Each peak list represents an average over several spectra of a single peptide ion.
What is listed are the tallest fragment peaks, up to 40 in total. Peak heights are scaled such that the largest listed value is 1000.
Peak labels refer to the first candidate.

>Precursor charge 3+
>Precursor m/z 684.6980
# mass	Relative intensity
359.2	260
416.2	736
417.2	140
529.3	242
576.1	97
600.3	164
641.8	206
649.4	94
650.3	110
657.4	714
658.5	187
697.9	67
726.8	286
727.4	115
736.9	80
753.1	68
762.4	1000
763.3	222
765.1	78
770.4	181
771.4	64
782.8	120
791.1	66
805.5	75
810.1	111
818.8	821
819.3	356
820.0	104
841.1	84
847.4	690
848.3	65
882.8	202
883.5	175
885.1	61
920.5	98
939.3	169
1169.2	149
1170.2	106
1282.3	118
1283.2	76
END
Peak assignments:
762.4  b16²⁺
818.8  b17²⁺
416.2  y4
657.4  y7
847.4  b18²⁺
726.8  b15²⁺
359.2  y3
529.3  y5
641.8  b13²⁺
882.8  b19²⁺
658.5  y7 iso1
770.4  y8
883.5  y9
939.3  b20²⁺
600.3  y6
417.2  y4 iso1
810.1  b17-H2O²⁺
920.5  y19²⁺
576.1  b12-H2O²⁺
771.4  y8 iso1
885.1  y18²⁺
Hits:
1. VIAGTGSDM(+15.99)YSAIIGAIGALR (confidence 99%)
Bonds covered: 11 of 20 | Source protein: 2-methylcitrate synthase (prpC, P31660) | Protein positions: 211-231 | Taxon: Escherichia coli

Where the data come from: The material is from Escherichia coli. The experiment used CID for fragmentation. Fragment tolerance: 0.5 m/z.